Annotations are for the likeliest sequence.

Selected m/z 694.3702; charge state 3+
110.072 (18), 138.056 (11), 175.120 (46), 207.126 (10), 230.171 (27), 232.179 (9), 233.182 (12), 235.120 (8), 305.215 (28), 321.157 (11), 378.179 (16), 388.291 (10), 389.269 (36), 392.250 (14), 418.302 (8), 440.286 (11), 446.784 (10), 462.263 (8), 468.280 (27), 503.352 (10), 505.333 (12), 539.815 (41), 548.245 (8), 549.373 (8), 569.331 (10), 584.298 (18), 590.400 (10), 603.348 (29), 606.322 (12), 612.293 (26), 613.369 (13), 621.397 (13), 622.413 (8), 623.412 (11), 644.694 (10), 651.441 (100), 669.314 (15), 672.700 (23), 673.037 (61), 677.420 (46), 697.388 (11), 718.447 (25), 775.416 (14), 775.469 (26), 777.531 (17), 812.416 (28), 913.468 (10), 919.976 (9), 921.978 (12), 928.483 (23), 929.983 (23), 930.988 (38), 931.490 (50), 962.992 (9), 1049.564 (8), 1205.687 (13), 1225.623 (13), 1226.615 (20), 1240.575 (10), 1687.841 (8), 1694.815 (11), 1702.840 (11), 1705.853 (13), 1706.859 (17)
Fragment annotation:
175.120 → y(1)
777.531 → y(4)
389.269 → y(4) 2+
446.784 → y(5) 2+
468.280 → b(1)
569.331 → b(2)
697.388 → b(3)
812.416 → b(4)
913.468 → b(5)
590.400 → y(2)-NH3
1205.687 → y(8)-CH4SO
1240.575 → b(8)-CH4SO
440.286 → a(1)
673.037 → prec-CH4SO 3+
305.215 → cleaved tag
Putative IDs: {"[+304.2071]-YTQDTM[+15.9949]EDAVK[+304.2071]R": "99%"}
Monoisotopic mass: 2080.0756 Da
Matched intensity: 27%
Bond coverage: 8 of 11
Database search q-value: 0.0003
Source protein: von Willebrand factor A domain-containing protein 5A (Vwa5a, Q99KC8)
Protein's organism: Mus musculus
Precursor neutral mass: 2080.089 Da

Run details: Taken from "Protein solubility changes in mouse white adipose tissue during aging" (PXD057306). Derived from Mus musculus. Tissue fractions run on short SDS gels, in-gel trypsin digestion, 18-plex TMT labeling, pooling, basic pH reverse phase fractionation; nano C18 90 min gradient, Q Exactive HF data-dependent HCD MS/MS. Conditions of this sample: run type: fraction series; material: white adipose tissue; fraction: basic pH reverse phase fraction 19. Protease used: trypsin. Instrument: Q Exactive HF (fragmentation by HCD).